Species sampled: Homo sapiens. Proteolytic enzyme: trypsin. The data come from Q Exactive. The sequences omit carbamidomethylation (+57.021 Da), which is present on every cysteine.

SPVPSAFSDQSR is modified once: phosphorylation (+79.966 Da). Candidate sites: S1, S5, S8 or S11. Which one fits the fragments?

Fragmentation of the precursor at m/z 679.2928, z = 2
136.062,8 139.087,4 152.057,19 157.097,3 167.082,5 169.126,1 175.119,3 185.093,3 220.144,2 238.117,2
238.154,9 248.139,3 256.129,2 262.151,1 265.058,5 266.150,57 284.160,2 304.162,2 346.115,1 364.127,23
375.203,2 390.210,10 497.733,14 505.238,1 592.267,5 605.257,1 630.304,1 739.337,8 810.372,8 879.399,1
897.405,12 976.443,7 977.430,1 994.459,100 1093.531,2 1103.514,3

With the modification at S1, the peptide reads S[Phospho]PVPSAFSDQSR. b3 at 364.127, y9++ at 497.733 and y9 at 994.459: consistent with S1, not with S5. Looking at b3 at 364.127, y9++ at 497.733 and y9 at 994.459, the match is with S1, not with S8. b3 at 364.127, y9++ at 497.733 and y9 at 994.459: consistent with S1, not with S11.

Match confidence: near certain
Peaks accounted for: 994.459 [y9]; 266.150 [b3-H3PO4]; 364.127 [b3]; 497.733 [y9++]; 897.405 [y8]; 390.210 [y3]; 810.372 [y7]; 739.337 [y6]; 976.443 [y9-H2O]; 592.267 [y5]; 167.082 [b2-H3PO4]; 265.058 [b2]; 157.097 [internal PS-CO]; 175.119 [y1]; 185.093 [internal PS]; 256.129 [internal PSA]; 1093.531 [y10]; 284.160 [internal VPS]; 238.117 [internal PSA-H2O]; 605.257 [internal PSAFSD]; 630.304 [precursor-H3PO4++]; 977.430 [y9-NH3]; 505.238 [y4]; 262.151 [y2]; 879.399 [y8-H2O]; 346.115 [b3-H2O]